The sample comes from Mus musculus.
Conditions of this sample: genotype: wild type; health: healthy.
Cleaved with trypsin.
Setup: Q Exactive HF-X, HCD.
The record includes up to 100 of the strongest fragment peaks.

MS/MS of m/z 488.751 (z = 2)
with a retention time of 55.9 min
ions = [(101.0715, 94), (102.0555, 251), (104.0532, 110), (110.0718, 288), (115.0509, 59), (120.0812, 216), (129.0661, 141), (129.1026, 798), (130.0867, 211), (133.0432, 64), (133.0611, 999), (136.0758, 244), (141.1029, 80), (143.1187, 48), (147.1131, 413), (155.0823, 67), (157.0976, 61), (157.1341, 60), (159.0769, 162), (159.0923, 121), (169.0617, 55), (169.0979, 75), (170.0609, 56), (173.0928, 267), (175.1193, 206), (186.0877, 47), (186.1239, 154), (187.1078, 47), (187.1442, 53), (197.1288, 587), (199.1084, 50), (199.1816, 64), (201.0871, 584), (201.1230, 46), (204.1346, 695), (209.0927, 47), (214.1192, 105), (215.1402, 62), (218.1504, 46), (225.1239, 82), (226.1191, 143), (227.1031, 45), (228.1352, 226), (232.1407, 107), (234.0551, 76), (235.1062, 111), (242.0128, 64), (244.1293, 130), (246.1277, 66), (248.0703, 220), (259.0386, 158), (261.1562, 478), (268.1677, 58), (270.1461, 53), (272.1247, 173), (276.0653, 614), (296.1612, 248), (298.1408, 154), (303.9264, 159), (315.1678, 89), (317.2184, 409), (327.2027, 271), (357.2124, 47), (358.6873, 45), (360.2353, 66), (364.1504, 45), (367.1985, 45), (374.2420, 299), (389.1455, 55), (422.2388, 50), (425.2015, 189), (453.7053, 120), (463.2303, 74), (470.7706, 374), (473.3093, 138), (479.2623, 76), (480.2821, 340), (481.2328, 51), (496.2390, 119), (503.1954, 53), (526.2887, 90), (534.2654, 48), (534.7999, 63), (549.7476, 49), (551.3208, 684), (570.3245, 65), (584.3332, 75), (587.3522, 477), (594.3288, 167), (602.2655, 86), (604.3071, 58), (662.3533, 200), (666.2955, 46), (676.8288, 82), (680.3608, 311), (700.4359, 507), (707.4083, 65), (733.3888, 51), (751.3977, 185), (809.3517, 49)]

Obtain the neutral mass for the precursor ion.
975.487 Da, calculated as (m/z − 1.00728) × 2.

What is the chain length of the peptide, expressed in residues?
A total of 9 residues.

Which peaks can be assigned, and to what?
y1+ 147.1131
y2+ 204.1346
y3+ 317.2184
y4+ 374.2420
y5+ 534.2654
b3+ 315.1678
y1-H2O+ 129.1026
y1-NH3+ 130.0867
y2-H2O+ 186.1239
y2-NH3+ 187.1078
y4-NH3+ 357.2124
b3-NH3+ 298.1408
a1+ 102.0555
imm(Q) 101.0715
imm(C(cam)) 133.0432

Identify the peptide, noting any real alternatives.
  EKGQC(+57.02)GIGK [90%]
Probably mixed in: DC(+57.02)LNVLNK [z=2] - y2+ 261.1562, b2+ 276.0653, y4+ 473.3093, b4+ 503.1954, y5+ 587.3522, b5+ 602.2655, y6+ 700.4359